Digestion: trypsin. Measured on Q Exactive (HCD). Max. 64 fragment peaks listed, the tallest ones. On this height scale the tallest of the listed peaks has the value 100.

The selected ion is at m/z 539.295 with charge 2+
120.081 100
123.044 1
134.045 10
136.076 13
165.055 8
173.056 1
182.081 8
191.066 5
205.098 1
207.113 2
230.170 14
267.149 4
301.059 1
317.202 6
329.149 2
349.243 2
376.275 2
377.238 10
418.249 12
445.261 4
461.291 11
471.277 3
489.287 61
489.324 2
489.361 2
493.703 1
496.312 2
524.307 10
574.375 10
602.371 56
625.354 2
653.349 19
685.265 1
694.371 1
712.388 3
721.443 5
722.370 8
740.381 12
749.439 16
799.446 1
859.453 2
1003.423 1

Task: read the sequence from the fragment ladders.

Precursor (2+) at m/z 539.295: neutral mass 1076.575 Da.

From the N-terminus, the b series, with one proton (1.007) as its origin:
b1 317.202: +316.195 = S with the terminal +229.16
b2 418.249: +101.047 = T
b3 489.287: +71.038 = A
b4 602.371: +113.084 = L/I
b5 749.439: +147.068 = F
Subtract the last b ion from the whole peptide (MH+, less water): 310.13 = possibly F + Y

Together the steps give (+229.16)-STALF(310.13 Da), with each open stretch written as its mass. Leu and Ile weigh the same, so both are written L.

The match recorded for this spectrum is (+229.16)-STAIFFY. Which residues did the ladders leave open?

310.13 = FY (calculated 310.132)
Its calculated mass is 1076.575 Da, and the precursor gives 1076.575.

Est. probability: 99%
Annotated peaks:
120.081: immonium F
136.076: immonium Y
182.081: y1+
230.170: cleaved tag
317.202: b1+
329.149: y2+
418.249: b2+
461.291: a3+
471.277: b3-H2O+
489.287: b3+
574.375: a4+
602.371: b4+
721.443: a5+
749.439: b5+